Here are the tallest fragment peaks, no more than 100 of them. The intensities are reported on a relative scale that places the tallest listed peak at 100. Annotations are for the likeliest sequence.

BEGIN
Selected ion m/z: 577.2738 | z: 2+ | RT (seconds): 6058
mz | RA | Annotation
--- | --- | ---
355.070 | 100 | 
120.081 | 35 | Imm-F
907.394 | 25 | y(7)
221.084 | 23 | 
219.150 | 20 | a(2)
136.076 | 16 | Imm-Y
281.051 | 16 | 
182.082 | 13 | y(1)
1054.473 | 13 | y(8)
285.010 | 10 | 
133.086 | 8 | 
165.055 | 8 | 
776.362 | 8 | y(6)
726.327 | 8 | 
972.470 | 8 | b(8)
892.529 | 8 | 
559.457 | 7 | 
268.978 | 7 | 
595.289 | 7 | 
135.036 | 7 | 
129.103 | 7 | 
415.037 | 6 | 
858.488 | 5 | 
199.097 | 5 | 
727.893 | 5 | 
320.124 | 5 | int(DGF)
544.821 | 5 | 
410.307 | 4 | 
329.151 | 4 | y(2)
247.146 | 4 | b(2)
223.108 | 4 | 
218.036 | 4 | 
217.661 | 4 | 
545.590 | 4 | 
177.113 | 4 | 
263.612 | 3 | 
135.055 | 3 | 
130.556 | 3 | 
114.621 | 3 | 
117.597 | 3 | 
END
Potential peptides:
1) VFMKDGFFY: confident, 99%
Explained intensity: 35%
Bond coverage: 5 of 8
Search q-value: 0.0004
Protein's organism: Homo sapiens
Order not fixed by the main ion series: K4-F7

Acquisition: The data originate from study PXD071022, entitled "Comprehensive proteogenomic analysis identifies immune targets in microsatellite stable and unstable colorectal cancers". Species: Homo sapiens. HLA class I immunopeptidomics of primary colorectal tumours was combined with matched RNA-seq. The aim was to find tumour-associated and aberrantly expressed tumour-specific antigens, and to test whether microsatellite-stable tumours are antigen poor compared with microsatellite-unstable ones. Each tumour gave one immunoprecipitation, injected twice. The sample: material: primary tumor tissue (colon); clinical group: mucinous adenocarcinoma; extract: HLA class I peptides (W6/32 immunoprecipitation). The workflow contained no protease digestion step. Instrument of acquisition: Orbitrap Ascend.